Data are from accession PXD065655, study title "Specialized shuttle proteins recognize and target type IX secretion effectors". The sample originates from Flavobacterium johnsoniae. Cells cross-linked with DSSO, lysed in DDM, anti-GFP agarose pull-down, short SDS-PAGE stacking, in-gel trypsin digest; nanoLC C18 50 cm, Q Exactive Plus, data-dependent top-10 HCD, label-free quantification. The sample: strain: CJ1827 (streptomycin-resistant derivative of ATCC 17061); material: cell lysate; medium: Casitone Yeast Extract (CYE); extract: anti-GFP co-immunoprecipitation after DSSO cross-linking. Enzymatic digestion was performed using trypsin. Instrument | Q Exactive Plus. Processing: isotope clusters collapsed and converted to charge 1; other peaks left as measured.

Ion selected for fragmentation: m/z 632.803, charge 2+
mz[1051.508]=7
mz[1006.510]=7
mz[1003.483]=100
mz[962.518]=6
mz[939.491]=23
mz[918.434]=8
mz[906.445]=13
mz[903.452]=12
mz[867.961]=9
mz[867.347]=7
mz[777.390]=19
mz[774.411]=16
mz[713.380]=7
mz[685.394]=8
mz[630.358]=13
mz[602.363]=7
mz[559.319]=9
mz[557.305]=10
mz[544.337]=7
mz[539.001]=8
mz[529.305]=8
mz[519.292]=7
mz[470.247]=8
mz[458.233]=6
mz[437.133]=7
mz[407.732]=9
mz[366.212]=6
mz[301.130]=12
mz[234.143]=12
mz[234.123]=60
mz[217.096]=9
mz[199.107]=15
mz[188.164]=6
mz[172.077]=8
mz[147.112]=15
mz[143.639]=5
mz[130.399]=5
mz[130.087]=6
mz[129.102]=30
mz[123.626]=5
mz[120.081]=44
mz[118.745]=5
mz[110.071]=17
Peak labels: 120.081 -> immonium F; 129.102 -> y1-H2O; 130.087 -> y1-NH3; 147.112 -> y1; 234.123 -> a2; 559.319 -> y5; 630.358 -> y6; 777.390 -> y7; 906.445 -> y8; 939.491 -> y9-CH4SO; 1003.483 -> y9
Call: NFPEM(ox)AGQNLK, 99%
Mods: oxidation on M5
Molecular formula: C54H85N15O18S
Monoisotopic mass: 1263.5918 Da
Explained intensity: 55%
Bonds covered: 6 of 10
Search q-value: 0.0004
Precursor neutral mass: 1263.591 Da
Order not shown by the fragments: N1-F2, G7-L10